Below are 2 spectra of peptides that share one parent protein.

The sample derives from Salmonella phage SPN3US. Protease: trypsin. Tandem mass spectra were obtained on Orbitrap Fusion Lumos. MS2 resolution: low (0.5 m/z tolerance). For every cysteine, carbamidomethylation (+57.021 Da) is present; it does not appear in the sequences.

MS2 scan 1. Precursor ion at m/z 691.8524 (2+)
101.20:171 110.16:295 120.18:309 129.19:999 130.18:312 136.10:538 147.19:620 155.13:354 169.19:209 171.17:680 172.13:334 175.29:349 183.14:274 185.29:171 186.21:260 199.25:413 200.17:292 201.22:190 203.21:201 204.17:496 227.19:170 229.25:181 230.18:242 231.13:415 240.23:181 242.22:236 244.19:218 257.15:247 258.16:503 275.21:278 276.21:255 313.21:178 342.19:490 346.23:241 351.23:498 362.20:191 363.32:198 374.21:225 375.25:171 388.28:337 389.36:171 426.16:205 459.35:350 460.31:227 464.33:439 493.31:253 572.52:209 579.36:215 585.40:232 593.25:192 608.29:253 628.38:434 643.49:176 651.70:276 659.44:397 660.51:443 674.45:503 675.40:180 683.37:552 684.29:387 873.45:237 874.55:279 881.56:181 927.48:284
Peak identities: y1 147.19; y2 275.21; y3 388.28; y4 459.35; y5 572.52; y6 659.44; y8 873.45; b3 363.32; y1-H2O 129.19; y2-H2O 257.15; b2-NH3 183.14; b3-NH3 346.23; b4-NH3 493.31; b5-NH3 608.29; a1 101.20; imm. Y 136.10
Best hit: QAYM[Oxidation]DVSIALQK
Confidence in the match: 99%
Runners-up: -

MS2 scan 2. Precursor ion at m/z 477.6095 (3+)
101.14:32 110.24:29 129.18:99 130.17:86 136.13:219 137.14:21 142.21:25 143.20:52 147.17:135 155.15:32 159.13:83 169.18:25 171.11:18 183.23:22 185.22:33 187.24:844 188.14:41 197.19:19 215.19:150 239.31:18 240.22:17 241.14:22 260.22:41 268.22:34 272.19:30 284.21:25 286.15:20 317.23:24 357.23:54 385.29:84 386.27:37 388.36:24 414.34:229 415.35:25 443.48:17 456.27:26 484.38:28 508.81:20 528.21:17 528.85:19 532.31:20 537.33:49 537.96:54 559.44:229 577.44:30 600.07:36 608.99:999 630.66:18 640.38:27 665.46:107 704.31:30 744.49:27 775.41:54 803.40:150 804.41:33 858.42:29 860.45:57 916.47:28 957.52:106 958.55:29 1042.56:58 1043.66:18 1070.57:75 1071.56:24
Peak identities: y1 147.17; y2 260.22; y3 317.23; y4 414.34; y7 860.45; y8 2+ 508.81; y10 2+ 608.99; y11 2+ 665.46; b2 215.19; y1-H2O 129.18; a2 187.24; y9 2+ or y5-H2O 559.44; imm. Y 136.13; imm. W 159.13
Best hit: TLVTRPWYPGLK
Confidence in the match: 99%
Runners-up: -

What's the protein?
Uncharacterized protein (SPN3US_0199, G5DEU2).

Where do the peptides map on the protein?
TLVTRPWYPGLK (2-13), QAYMDVSIALQK (132-143).

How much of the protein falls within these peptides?
They account for 24 of the protein's 197 residues (12%).